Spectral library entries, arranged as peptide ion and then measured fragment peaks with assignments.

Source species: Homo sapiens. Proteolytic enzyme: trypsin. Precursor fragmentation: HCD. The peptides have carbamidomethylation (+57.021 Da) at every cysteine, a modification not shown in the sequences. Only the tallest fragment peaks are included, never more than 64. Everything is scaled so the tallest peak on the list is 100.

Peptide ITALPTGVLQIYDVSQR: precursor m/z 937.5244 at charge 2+
204.087	27	?
215.139	6	b2
256.130	4	int(PTG)
268.166	67	b3-H2O
274.093	10	?
286.177	29	b3
292.103	4	?
302.476	7	?
302.520	16	?
312.189	3	int(LPT)
327.204	4	?
355.195	6	int(PTGV)
366.140	8	?
371.266	9	a4
383.225	4	int(TALP)
390.210	6	y3
399.260	5	b4
420.657	3	?
421.051	3	?
468.281	4	int(PTGVL)
489.277	12	y4
596.334	4	?
738.396	16	y13(2+)
738.900	17	y13(2+) isotope
767.366	12	y6
817.972	4	?
854.341	3	?
880.450	11	y7
883.348	4	?
1008.513	17	y8
1121.603	24	y9
1165.379	3	?
1277.681	12	y11
1378.719	8	y12
1379.747	4	?
1458.753	5	y13-NH3
1475.394	5	?
1475.793	100	y13
Probability correct: 99%

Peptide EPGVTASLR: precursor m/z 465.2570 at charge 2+
201.124	5	int(VT)
209.092	27	b2-H2O
209.128	4	?
212.401	3	?
219.113	14	?
220.116	15	?
226.156	6	?
230.077	10	?
240.135	5	int(GVT-H2O)
246.156	6	?
246.181	17	?
258.145	4	int(GVT)
267.107	5	?
274.164	6	y5(2+)
279.132	3	?
288.202	4	y2
302.194	3	?
302.478	4	?
302.514	8	?
307.215	5	?
319.182	6	?
325.223	4	?
337.186	24	?
343.202	4	y7-H2O(2+)
359.241	5	?
365.182	4	b4-H2O
375.233	14	y3
376.632	3	?
394.255	5	?
400.734	7	y8(2+)
401.190	4	?
414.839	3	?
439.069	3	?
446.273	34	y4
448.227	3	?
496.299	8	?
503.292	4	?
517.310	12	?
547.320	100	y5
565.315	3	?
585.304	3	?
588.348	10	?
646.380	3	y6
701.433	3	?
703.410	32	y7
714.349	4	?
753.971	3	?
784.551	3	?
801.370	10	?
Probability correct: 99%

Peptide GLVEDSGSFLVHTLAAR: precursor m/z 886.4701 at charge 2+
212.326	24	?
225.161	19	?
270.182	42	b3
302.507	43	?
317.192	37	y3
430.280	24	y4
531.327	53	y5
663.725	20	?
668.386	100	y6
751.882	22	y14(2+)
767.457	51	y7
877.969	23	precursor-NH3(2+)
880.529	55	y8
1027.605	38	y9
1033.425	22	?
1114.641	28	y10
1171.652	66	y11
1258.685	63	y12
1279.674	19	?
1345.604	31	?
1373.706	84	y13
1502.752	62	y14
1503.743	72	y14 isotope
Probability correct: 99%